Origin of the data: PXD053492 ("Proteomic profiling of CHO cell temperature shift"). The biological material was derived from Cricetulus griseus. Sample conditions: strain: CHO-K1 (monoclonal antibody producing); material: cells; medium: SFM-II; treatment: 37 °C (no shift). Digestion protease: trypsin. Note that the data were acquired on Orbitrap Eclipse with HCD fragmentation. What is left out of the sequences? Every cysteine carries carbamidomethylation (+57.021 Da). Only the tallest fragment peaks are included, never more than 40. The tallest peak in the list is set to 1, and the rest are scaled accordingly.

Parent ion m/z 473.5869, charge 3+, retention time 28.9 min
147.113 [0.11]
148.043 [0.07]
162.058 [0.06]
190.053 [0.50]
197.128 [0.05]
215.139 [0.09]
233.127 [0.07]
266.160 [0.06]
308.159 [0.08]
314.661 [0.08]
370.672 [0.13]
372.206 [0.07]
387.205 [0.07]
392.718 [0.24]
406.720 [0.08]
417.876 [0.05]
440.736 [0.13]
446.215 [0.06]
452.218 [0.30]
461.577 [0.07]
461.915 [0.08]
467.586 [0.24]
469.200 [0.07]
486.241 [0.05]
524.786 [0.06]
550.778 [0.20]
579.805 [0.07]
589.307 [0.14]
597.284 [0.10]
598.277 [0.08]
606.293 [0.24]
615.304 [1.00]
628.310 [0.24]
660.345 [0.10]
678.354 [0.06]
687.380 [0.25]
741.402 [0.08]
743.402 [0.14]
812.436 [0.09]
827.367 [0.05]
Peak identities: [(628.310, "y6+"), (467.586, "precursor-H2O+++"), (589.307, "b5-H2O+"), (660.345, "b6-H2O+"), (812.436, "y8+"), (215.139, "a2+"), (741.402, "y7+"), (406.720, "y8++"), (314.661, "y6++"), (579.805, "y11-H2O++"), (678.354, "b6+"), (524.786, "y10++")]
Leading candidate: ELQHVALGGTHTR - 90%
Modified residues: none; Elemental formula: C60H99N21O19; Monoisotopic mass: 1417.7426 Da; Precursor mass error: -2.6 ppm; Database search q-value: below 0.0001; Residues the ladder does not order: E1-Q3, H4-V5, G8-R13